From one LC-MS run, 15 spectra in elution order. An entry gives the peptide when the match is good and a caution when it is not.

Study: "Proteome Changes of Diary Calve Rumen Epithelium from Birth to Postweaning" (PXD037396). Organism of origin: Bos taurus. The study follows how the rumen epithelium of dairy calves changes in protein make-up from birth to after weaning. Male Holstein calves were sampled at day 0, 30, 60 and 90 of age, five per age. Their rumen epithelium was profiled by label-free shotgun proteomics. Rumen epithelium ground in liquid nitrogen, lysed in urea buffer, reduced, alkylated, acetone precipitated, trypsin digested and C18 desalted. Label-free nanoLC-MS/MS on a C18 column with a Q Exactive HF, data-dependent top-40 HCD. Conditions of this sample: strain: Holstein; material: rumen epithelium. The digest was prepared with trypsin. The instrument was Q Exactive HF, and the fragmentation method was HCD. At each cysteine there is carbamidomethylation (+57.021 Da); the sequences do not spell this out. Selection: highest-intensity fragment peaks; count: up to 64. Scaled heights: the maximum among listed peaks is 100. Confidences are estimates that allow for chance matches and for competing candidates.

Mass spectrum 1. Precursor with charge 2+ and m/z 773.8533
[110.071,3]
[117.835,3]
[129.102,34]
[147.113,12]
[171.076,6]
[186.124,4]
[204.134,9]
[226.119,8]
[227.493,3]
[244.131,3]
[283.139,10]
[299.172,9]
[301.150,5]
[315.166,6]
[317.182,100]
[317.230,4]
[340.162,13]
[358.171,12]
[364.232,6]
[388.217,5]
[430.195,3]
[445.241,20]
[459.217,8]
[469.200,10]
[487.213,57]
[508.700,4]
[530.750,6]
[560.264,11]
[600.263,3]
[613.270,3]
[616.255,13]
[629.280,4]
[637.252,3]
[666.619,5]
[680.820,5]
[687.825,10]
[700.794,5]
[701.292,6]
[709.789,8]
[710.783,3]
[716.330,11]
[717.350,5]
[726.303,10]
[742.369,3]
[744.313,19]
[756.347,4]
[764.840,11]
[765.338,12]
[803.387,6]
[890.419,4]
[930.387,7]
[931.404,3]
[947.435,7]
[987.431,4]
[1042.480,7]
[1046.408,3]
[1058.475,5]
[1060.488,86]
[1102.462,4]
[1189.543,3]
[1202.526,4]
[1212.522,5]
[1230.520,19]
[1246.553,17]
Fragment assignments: 129.102 y1-H2O | 147.113 y1 | 171.076 internal P(+15.99)G | 186.124 y2-H2O | 204.134 y2 | 244.131 internal DK | 283.139 b3-H2O | 299.172 y3-H2O | 301.150 b3 | 315.166 internal KGE | 317.182 y3 | 340.162 b4-H2O | 358.171 b4 | 388.217 y4 | 430.195 internal DKGE | 445.241 y5 | 459.217 a5 | 469.200 b5-H2O | 487.213 b5 | 530.750 y12^2+ | 560.264 y6 | 600.263 b6 | 687.825 y15^2+ | 700.794 b16^2+ | 701.292 b16^2+ iso1 | 726.303 b8-H2O | 744.313 b8 | 764.840 parent-H2O^2+ | 765.338 parent-NH3^2+ | 803.387 y9 | 890.419 y10 | 947.435 y11 | 987.431 b11 | 1042.480 y12-H2O | 1060.488 y12 | 1102.462 b12 | 1189.543 y13 | 1202.526 a14 | 1212.522 b14-H2O | 1230.520 b14 | 1246.553 y14
Top candidate: GDKGEP(+15.99)GSSGVDGAP(+15.99)GK [0.90]

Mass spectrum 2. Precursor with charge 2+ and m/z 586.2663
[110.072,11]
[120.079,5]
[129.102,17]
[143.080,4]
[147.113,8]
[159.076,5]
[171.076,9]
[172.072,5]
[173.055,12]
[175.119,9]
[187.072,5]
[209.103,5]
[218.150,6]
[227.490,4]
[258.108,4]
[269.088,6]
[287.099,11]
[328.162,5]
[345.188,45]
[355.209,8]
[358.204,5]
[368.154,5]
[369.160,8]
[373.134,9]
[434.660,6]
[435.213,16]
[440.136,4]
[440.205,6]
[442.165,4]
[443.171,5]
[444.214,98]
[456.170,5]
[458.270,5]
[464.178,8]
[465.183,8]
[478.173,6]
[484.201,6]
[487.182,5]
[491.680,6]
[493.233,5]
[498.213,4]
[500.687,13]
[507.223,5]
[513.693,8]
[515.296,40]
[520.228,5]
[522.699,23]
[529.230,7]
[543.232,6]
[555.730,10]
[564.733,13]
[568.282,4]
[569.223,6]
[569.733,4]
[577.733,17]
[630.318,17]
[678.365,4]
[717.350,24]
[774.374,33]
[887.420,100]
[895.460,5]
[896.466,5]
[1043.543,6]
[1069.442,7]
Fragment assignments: 110.072 Imm-H | 120.079 Imm-F | 129.102 y1-H2O | 147.113 y1 | 159.076 a2 | 187.072 b2 | 493.233 y8^2+ | 678.365 y6
Top candidate: GEFCHSHGIK [0.25]

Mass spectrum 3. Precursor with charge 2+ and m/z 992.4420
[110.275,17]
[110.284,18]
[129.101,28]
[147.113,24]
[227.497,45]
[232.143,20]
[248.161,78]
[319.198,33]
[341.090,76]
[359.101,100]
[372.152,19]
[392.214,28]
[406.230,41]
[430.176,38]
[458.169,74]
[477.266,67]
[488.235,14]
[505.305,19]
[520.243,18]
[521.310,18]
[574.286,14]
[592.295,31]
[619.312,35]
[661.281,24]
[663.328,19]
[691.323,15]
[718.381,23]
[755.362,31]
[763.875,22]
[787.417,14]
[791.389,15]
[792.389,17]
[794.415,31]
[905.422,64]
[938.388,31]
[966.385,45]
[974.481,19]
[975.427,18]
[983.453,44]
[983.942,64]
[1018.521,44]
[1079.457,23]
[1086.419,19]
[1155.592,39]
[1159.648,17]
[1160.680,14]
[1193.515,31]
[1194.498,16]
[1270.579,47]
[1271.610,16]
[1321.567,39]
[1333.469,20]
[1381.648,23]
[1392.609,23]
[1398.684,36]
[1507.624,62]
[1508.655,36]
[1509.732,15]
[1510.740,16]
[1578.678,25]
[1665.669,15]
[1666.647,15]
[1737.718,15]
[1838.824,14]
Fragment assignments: 129.101 y1-H2O | 147.113 y1 | 248.161 y2 | 319.198 y3 | 341.090 b3-H2O | 359.101 b3 | 372.152 internal QQD | 406.230 y4 | 430.176 a4 | 458.169 b4 | 477.266 y5 | 574.286 y6-H2O | 592.295 y6 | 661.281 b11^2+ | 663.328 y7 | 691.323 y13-NH3^2+ | 755.362 y14-NH3^2+ | 763.875 y14^2+ | 791.389 y8 | 905.422 y9 | 966.385 b8 | 983.453 parent-H2O^2+ | 983.942 parent-NH3^2+ | 1018.521 y10 | 1079.457 b9 | 1155.592 y11 | 1193.515 b10 | 1270.579 y12 | 1321.567 b11 | 1381.648 y13-NH3 | 1392.609 b12 | 1398.684 y13 | 1507.624 b13 | 1578.678 b14 | 1665.669 b15
Top candidate: CSQ(-17.03)VQQDHLNQADASATK [0.75]

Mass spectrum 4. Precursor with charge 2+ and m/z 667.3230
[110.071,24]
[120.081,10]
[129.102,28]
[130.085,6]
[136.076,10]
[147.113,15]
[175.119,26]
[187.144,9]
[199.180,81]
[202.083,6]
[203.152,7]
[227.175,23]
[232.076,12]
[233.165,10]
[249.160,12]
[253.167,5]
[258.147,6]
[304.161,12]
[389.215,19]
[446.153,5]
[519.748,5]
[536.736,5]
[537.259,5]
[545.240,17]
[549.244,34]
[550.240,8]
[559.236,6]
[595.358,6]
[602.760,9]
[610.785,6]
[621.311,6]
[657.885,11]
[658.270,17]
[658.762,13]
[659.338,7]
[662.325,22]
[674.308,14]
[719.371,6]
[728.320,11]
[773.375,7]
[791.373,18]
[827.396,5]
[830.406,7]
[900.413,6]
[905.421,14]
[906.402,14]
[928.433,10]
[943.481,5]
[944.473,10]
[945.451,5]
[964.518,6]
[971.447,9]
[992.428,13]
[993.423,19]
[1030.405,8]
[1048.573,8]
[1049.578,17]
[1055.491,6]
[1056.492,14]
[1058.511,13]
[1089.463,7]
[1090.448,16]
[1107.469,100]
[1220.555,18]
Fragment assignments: 129.102 y1-H2O | 130.085 y1-NH3 | 147.113 y1 | 199.180 a2 | 202.083 internal NS | 227.175 b2 | 258.147 y2-NH3 | 389.215 y4 | 446.153 internal NSN(+0.98)E | 545.240 y10-H2O^2+ | 549.244 y5 | 610.785 y11^2+ | 662.325 y6 | 773.375 y7-H2O | 791.373 y7 | 906.402 y8 | 945.451 b8 | 993.423 y9 | 1089.463 y10-H2O | 1090.448 y10-NH3 | 1107.469 y10 | 1220.555 y11
Top candidate: ILNSN(+0.98)ELCGGQK [0.95]

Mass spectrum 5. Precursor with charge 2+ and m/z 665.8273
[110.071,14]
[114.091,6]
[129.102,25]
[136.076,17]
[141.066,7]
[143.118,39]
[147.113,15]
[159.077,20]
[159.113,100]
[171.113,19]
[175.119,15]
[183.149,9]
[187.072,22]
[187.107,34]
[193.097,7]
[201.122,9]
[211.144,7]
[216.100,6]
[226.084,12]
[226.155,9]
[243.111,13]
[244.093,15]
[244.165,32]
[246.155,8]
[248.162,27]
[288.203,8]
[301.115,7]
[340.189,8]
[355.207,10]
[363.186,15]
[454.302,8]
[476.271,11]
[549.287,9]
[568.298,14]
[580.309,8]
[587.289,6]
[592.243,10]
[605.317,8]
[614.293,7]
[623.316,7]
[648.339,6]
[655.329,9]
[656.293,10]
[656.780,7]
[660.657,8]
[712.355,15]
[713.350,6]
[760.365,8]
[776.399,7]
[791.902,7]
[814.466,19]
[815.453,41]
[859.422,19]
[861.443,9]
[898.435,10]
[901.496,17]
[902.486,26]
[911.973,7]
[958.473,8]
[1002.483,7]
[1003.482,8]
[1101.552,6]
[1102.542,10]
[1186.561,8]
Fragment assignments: 129.102 y1-H2O | 147.113 y1 | 159.077 a2 | 187.072 b2 | 248.162 y2 | 301.115 b3 | 340.189 internal PIE | 363.186 y3 | 476.271 y4 | 568.298 internal PIELN(+0.98) | 605.317 y5 | 815.453 y7 | 902.486 y8
Top candidate: GENQSPIELN(+0.98)TK [0.99]

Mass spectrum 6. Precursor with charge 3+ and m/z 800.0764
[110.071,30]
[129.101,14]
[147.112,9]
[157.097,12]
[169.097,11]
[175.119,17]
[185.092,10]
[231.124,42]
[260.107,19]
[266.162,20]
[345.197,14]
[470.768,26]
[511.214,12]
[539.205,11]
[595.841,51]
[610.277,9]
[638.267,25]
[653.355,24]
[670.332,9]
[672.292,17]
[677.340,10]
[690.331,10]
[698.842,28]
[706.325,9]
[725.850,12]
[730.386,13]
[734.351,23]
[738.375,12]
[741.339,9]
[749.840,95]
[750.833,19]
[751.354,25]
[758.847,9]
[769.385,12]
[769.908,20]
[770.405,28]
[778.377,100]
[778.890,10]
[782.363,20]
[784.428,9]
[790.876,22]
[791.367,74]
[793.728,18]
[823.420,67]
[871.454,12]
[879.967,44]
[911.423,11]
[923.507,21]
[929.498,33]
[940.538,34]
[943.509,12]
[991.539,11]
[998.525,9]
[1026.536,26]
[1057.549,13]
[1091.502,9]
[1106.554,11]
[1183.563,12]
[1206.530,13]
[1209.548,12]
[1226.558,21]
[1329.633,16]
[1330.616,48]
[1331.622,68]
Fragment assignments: 110.071 Imm-H | 157.097 a2 | 175.119 y1 | 185.092 b2 | 470.768 y9^2+ | 539.205 b5 | 595.841 y11^2+ | 610.277 a6 | 638.267 b6 | 653.355 y12^2+ | 672.292 b12^2+ | 751.354 b7 | 793.728 parent-NH3^3+ | 823.420 y15^2+ | 871.454 y16-NH3^2+ | 879.967 y16^2+ | 923.507 y9-NH3 | 929.498 y17^2+ | 940.538 y9 | 1026.536 y19^2+ | 1091.502 b10 | 1106.554 y20^2+ | 1206.530 b11
Top candidate: SPCGHVLPQDDHIPGTLRPGSR isolated at M+2 [0.90]

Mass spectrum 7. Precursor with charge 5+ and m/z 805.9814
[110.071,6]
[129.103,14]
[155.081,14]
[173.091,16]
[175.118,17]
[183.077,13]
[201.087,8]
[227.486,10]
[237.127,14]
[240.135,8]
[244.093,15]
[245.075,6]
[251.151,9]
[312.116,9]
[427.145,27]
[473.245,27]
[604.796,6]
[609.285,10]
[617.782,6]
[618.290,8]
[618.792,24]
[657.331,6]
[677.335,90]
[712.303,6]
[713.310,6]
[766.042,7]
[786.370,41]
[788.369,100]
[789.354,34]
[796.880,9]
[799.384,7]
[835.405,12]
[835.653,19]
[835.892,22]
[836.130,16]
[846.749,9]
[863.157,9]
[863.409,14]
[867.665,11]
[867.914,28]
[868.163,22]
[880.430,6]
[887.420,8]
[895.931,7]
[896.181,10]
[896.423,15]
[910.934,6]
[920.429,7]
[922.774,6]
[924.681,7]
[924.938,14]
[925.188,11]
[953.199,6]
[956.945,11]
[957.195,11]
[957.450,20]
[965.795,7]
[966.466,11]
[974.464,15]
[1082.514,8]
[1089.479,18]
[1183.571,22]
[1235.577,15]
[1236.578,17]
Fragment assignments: 173.091 a2 | 175.118 y1 | 183.077 b2-H2O | 201.087 b2 | 237.127 y5^2+ | 312.116 b3-H2O | 427.145 b4-H2O | 473.245 y5 | 609.285 y12^2+ | 786.370 y8 | 863.409 y17-NH3^2+ | 887.420 y9 | 922.774 y27^3+ | 965.795 y28^3+ | 974.464 y10 | 1089.479 y11
Top candidate: EAEDLEGEEKEGATLEGERPLPVEAEKN(+0.98)STPSEPGSGR isolated at M+1 [0.90]

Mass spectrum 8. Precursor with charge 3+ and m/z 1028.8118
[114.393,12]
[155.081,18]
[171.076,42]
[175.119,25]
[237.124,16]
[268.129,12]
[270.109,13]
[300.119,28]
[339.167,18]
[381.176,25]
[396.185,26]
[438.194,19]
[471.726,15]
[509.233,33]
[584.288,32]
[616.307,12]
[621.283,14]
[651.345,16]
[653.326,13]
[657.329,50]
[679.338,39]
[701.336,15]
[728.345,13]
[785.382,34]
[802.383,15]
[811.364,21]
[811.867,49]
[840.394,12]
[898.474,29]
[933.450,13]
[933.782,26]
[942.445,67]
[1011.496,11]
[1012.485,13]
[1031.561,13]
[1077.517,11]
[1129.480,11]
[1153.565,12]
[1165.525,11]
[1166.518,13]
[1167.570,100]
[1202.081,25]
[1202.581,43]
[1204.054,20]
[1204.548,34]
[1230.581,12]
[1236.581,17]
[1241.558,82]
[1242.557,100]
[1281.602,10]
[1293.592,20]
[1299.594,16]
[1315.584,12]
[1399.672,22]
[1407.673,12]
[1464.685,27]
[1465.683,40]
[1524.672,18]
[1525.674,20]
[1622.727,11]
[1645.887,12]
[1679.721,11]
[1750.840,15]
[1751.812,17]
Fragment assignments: 175.119 y1 | 471.726 y10^2+ | 621.283 y13^2+ | 651.345 a8 | 679.338 b8 | 701.336 y7 | 811.364 y17^2+ | 942.445 y10 | 1241.558 y13 | 1242.557 y13 iso1 | 1315.584 y28-NH3^2+ | 1524.672 y16 | 1525.674 y16 iso1
Top candidate: GLP(+15.99)GPP(+15.99)GAP(+15.99)GPQGFQGPPGEP(+15.99)GEP(+15.99)GASGPMGPR [0.30]

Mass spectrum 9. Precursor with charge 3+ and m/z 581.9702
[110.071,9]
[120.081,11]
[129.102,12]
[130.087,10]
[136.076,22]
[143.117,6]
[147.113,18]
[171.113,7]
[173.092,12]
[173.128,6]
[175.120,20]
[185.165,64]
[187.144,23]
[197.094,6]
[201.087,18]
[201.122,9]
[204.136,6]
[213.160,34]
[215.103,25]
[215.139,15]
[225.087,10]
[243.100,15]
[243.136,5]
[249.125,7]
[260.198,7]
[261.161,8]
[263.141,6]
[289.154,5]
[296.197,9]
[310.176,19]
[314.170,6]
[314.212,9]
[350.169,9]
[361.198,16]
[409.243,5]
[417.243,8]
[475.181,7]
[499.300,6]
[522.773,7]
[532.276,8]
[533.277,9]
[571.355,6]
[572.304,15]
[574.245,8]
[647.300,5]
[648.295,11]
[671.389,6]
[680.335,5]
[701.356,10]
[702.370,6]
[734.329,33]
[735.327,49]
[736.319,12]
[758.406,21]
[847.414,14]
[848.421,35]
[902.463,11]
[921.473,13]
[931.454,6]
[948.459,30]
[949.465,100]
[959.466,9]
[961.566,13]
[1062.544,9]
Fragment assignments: 110.071 Imm-H | 136.076 Imm-Y | 175.120 y1 | 499.300 y4 | 522.773 y9-H2O^2+ | 572.304 y10-H2O^2+ | 680.335 b6 | 701.356 y6 | 1062.544 y9
Top candidate: DSLHQVVYVSDINPR isolated at M+2 [0.40]; EAKLLAERSHFEGEK [0.05]

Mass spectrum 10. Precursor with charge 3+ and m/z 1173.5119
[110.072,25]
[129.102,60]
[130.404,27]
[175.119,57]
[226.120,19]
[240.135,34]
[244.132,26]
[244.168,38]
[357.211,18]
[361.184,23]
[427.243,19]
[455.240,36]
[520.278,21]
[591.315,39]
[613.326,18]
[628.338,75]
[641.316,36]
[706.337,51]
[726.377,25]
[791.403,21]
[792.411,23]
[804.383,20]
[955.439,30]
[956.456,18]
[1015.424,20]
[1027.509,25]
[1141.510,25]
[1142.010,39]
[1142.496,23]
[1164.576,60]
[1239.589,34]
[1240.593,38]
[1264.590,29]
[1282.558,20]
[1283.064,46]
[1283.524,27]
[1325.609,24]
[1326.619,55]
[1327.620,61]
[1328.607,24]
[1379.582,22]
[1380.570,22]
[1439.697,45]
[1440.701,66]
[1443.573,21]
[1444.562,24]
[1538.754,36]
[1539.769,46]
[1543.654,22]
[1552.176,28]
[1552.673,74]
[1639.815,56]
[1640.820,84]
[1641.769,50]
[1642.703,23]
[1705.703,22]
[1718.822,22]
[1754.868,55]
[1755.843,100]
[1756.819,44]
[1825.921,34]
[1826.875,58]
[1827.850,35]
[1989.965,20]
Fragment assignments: 129.102 y1-H2O | 244.168 y2 | 641.316 b7 | 955.439 b10 | 1264.590 y12 | 1282.558 y24^2+ | 1283.064 y24^2+ iso1 | 1543.654 y30-NH3^2+ | 1552.176 y30^2+ | 1552.673 y30^2+ iso1
Top candidate: ASEKPAGAQDPIDALSGDFDSCPSTTETSTDTPK with a sodium ion in place of a proton (+21.982 Da); the site is not settled [0.40]

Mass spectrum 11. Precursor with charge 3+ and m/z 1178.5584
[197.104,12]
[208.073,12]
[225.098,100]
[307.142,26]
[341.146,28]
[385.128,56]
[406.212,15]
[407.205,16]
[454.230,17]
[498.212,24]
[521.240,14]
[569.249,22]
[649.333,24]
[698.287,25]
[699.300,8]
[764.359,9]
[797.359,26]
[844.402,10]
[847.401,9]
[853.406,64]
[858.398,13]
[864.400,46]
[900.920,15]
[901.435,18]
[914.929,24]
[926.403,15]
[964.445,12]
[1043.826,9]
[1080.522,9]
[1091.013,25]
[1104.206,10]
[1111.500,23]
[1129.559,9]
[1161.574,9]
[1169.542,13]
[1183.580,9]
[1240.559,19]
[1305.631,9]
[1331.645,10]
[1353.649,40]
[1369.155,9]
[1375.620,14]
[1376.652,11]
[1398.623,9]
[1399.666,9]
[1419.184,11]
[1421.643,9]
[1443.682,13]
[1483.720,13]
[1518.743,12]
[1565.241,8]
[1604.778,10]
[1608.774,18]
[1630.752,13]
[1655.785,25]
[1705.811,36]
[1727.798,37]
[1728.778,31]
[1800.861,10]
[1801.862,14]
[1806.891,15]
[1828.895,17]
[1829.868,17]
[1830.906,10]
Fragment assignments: 197.104 a2 | 225.098 b2 | 307.142 y2 | 385.128 b3 | 406.212 y3 | 498.212 b4 | 521.240 y4 | 569.249 b5 | 649.333 y5 | 698.287 b6 | 764.359 y6 | 797.359 b7 | 844.402 y15-H2O^2+ | 853.406 y15^2+ | 858.398 b15^2+ | 901.435 y16-NH3^2+ | 914.929 b16^2+ | 926.403 b8 | 964.445 y8 | 1091.013 y19^2+ | 1111.500 y9 | 1169.542 b10 | 1240.559 b11 | 1353.649 b12 | 1369.155 y24^2+ | 1376.652 b25-H2O^2+ | 1398.623 y12 | 1518.743 y27^2+ | 1608.774 y14 | 1705.811 y15 | 1800.861 y16-H2O | 1801.862 y16-NH3
Top candidate: SHCIAEVEKDAIPENLPPLTADFAEDKDVCK with a sodium ion in place of a proton (+21.982 Da) (unlocalised) [0.90]

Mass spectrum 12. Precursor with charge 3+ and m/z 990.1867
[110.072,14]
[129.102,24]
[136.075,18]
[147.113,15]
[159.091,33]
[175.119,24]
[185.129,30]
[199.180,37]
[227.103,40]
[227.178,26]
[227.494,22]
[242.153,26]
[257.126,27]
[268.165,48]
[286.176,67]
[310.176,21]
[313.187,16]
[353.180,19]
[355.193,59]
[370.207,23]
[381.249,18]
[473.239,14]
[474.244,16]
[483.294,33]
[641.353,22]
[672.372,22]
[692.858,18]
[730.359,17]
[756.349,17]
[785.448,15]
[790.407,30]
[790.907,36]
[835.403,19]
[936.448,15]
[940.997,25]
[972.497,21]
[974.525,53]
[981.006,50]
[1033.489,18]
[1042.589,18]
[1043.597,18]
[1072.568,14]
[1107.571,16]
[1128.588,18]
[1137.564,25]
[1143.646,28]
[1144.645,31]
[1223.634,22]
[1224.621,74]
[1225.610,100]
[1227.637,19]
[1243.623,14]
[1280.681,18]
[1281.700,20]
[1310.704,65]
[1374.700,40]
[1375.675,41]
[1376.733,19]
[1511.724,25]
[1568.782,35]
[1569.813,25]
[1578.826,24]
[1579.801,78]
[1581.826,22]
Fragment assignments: 129.102 y1-H2O | 147.113 y1 | 199.180 a2 | 227.178 b2 | 483.294 b4 | 974.525 y8 | 1137.564 y20^2+ | 1224.621 b22^2+ | 1243.623 y22^2+ | 1374.700 y12
Top candidate: IIQQIVIQN(+0.98)DKGQDPDSTPLENFNIK [0.30]; IIQQIVIQNDKGQDPDSTPLENFNIK isolated at M+1 [0.20]; IIQQIVIQ(+0.98)NDKGQDPDSTPLENFNIK [0.10]; IIQQIVIQNDKGQ(+0.98)DPDSTPLENFNIK [0.05]

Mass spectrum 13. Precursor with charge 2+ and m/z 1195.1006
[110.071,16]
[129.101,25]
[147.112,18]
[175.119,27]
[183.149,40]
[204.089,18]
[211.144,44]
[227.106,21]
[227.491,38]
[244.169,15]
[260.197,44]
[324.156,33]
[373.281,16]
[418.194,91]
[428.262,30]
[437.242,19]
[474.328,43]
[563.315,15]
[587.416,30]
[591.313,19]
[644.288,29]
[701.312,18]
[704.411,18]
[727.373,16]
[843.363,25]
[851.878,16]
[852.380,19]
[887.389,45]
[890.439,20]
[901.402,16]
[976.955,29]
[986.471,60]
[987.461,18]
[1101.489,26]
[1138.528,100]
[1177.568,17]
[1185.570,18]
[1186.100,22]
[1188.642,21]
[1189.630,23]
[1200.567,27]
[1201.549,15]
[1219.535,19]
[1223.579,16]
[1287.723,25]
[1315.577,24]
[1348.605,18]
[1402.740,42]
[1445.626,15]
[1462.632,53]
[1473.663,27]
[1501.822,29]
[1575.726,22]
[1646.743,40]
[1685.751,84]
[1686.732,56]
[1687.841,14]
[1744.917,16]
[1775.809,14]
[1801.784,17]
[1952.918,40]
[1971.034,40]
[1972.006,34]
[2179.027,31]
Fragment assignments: 129.101 y1-H2O | 147.112 y1 | 260.197 y2 | 373.281 y3 | 418.194 b4 | 474.328 y4 | 587.416 y5 | 644.288 b6 | 701.312 b7 | 843.363 b16-NH3^2+ | 851.878 b16^2+ | 852.380 b16^2+ iso1 | 887.389 b8 | 901.402 b17^2+ | 986.471 b9 | 1101.489 b10 | 1186.100 parent-NH3^2+ | 1188.642 y11 | 1200.567 b11 | 1287.723 y12 | 1315.577 b12 | 1402.740 y13 | 1501.822 y14 | 1744.917 y16 | 1801.784 b17 | 1971.034 y18
Top candidate: KSSDPEGWVDVDENSGVITILK isolated at M+1 [0.99]

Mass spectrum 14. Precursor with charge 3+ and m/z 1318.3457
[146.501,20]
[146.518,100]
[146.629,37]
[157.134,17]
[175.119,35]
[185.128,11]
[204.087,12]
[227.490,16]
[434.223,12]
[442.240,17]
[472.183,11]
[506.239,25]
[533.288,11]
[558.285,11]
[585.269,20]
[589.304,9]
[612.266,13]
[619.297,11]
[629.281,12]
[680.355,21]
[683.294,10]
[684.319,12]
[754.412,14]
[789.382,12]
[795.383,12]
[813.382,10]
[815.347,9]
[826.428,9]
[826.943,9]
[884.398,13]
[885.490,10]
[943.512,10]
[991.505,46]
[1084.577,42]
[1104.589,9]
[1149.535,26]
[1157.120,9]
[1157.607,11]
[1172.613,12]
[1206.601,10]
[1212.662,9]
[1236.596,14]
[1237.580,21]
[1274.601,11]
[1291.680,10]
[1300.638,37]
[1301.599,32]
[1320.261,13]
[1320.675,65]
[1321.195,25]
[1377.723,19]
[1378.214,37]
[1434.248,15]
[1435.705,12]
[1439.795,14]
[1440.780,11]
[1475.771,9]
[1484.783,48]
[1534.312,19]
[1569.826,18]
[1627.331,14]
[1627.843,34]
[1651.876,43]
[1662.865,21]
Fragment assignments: 157.134 a2 | 185.128 b2 | 442.240 y4 | 589.304 y5 | 612.266 b6-NH3 | 629.281 b6 | 683.294 b7-NH3 | 789.382 y7 | 815.347 b8 | 826.428 y15^2+ | 1084.577 y10 | 1157.120 y21^2+ | 1212.662 y11 | 1291.680 y24^2+ | 1377.723 y26^2+ | 1378.214 y26^2+ iso1 | 1434.248 y27^2+ | 1439.795 y13 | 1475.771 y28-H2O^2+ | 1484.783 y28^2+ | 1534.312 y29^2+ | 1569.826 y30^2+ | 1627.331 y31^2+ | 1627.843 y31^2+ iso1 | 1651.876 y15 | 1662.865 y32^2+
Top candidate: AISNNEADAVTLDGGLVYEAGLKPN(+0.98)NLKPVVAEFHGTK [0.65]; AISNNEADAVTLDGGLVYEAGLKPNN(+0.98)LKPVVAEFHGTK [0.20]

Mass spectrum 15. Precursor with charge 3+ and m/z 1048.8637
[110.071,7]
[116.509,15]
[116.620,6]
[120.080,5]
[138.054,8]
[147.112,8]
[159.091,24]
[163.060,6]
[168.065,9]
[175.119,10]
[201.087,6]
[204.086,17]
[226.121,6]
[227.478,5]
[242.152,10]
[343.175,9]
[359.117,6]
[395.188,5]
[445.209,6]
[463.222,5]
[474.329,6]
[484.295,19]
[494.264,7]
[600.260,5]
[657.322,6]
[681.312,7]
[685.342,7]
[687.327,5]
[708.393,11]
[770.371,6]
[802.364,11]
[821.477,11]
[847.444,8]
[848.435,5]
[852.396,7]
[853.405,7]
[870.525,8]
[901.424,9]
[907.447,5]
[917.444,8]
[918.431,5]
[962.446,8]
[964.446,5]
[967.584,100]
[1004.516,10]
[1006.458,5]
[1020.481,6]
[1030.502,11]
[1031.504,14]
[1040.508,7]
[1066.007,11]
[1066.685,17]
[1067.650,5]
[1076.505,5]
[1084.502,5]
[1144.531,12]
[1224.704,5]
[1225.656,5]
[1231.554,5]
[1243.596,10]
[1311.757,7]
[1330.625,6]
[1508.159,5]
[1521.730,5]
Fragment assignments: 147.112 y1 | 159.091 Imm-W | 343.175 b3 | 474.329 y4 | 484.295 y9^2+ | 494.264 internal PPEAV | 685.342 b7 | 870.525 y8 | 967.584 y9 | 1144.531 b12 | 1224.704 y12 | 1243.596 b13 | 1311.757 y13 | 1330.625 b14
Top candidate: VGWPGTSSGSLDVSSSQAESSAVPPEAVTLIK isolated at M+1 [0.90]